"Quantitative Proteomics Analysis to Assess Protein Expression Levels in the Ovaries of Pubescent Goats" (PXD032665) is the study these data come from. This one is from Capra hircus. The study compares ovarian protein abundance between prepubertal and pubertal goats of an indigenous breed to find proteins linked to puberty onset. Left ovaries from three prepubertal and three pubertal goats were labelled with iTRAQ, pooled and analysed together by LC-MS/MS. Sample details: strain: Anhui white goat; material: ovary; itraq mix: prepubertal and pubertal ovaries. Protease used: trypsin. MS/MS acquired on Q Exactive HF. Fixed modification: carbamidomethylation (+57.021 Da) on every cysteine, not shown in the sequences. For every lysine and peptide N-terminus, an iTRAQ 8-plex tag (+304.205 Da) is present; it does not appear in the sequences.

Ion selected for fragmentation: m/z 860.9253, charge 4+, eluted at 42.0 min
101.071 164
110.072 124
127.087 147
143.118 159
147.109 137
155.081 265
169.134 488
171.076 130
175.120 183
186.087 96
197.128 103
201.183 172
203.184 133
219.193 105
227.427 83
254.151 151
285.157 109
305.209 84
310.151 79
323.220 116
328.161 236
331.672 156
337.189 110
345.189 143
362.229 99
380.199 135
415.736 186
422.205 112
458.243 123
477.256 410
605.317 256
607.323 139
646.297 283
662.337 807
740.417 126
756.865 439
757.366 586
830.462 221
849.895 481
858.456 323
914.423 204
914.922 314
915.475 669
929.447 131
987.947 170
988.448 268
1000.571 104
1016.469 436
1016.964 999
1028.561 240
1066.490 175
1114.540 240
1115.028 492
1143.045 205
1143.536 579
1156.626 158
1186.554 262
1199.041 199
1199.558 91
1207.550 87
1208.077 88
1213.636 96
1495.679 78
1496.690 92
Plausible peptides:
  GDQGPVGLQGPVGFEGEP(+15.99)GRP(+15.99)GSP(+15.99)GLP(+15.99)GMP(+15.99)GR, medium
  GDQGPVGLQGPVGFEGEP(+15.99)GRP(+15.99)GSP(+15.99)GLPGM(+15.99)P(+15.99)GR, very low
The peaks do not settle the modification site.
Measured neutral mass: 3439.672 Da
Annotation (first sequence):
662.34  b4
915.48  b7
757.37  y15^2 iso1
169.13  PV-CO internal
849.90  y17^2
756.87  y15^2
1016.47  y10
477.26  b2
858.46  b6
914.92  y18^2 iso1
646.30  y6
988.45  y19^2 iso1
155.08  GP internal
1186.55  y12
605.32  b3
1114.54  y22^2
1028.56  b8
328.16  y3-NH3
830.46  a6
1143.05  y23^2
914.42  y18^2
175.12  y1
987.95  y19^2
101.07  imm Q
1156.63  b9
254.15  GPV internal
127.09  GP-CO internal
345.19  y3
380.20  y7^2
929.45  y9
171.08  P(+15.99)G internal
1000.57  a8
197.13  PV internal
362.23  b1
186.09  QG internal
1213.64  b10
1496.69  y15-NH3 iso1
305.21  cleaved tag
1495.68  y15-NH3